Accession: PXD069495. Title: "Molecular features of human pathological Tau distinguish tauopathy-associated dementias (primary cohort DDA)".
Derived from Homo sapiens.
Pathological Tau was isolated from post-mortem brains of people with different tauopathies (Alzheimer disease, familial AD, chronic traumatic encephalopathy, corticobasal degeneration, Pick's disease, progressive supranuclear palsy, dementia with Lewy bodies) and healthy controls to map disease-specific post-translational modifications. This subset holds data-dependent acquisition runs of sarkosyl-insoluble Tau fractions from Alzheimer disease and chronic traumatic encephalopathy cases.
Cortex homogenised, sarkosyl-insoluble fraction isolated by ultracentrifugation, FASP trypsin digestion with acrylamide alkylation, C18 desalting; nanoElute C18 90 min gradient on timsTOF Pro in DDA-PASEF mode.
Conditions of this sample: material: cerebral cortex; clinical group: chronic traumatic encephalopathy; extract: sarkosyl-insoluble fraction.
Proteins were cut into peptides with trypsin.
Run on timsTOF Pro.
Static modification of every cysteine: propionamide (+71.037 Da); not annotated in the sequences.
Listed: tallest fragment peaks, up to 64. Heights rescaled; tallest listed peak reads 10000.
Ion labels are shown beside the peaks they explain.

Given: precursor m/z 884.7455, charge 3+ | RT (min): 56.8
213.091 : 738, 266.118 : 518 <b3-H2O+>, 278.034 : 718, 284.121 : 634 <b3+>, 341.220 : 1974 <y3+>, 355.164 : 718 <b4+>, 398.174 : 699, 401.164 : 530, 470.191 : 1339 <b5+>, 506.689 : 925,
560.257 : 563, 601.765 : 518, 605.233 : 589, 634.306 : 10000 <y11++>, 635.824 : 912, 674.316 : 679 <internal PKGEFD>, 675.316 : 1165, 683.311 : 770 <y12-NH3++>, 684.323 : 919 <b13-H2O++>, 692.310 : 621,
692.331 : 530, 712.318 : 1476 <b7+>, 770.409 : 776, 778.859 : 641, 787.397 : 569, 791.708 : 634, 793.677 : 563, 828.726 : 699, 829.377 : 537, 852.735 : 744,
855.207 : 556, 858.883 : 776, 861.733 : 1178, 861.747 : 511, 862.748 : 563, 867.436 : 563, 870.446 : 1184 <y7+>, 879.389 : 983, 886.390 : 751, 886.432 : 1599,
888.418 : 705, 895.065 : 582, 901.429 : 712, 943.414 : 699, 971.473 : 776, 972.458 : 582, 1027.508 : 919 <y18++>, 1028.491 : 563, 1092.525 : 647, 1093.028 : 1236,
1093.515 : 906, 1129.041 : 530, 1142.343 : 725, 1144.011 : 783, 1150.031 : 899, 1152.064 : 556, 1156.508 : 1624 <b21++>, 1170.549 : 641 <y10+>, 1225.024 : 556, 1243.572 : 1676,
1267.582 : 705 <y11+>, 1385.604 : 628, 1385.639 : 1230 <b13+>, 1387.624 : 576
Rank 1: APDADELPKGEFDPGQDTYQHPPK
Conf.: highly likely, 90%
Mods: none
Elemental formula: C117H170N30O41
Share of listed intensity explained: 42%
Bonds covered: 9 of 23
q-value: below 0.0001
Source protein: Aconitate hydratase, mitochondrial (ACO2, Q99798)
Location: 526-549
Specificity: one end was not made by the enzyme
Order taken from the database: A1-D3, P8-D13, G15-D17, T18-H21, P22-K24